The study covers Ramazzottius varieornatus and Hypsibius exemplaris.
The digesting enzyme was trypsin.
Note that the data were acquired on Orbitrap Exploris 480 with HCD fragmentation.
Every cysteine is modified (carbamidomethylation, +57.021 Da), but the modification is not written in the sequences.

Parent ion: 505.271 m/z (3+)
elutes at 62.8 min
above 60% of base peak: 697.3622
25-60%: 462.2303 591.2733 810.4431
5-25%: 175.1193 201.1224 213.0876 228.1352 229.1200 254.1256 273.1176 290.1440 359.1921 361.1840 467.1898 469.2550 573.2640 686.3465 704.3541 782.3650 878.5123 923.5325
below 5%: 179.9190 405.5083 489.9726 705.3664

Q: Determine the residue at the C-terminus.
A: Arginine (R).

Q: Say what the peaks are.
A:
175.1193  y1
290.1440  y2
361.1840  y3
462.2303  y4
591.2733  y5
704.3541  y6
469.2550  b4
697.3622  b6
810.4431  b7
923.5325  b8
273.1176  y2-NH3
573.2640  y5-H2O
686.3465  y6-H2O
254.1256  b2-NH3
201.1224  internal LD-CO
229.1200  internal LD

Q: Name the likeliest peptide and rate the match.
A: NRPTLDIIETADR (99%)

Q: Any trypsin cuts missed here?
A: No missed sites.

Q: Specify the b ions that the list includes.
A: b4, b6, b7 and b8.

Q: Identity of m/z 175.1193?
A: m/z 175.1193 represents y1, namely the last residue (R), charge 1+.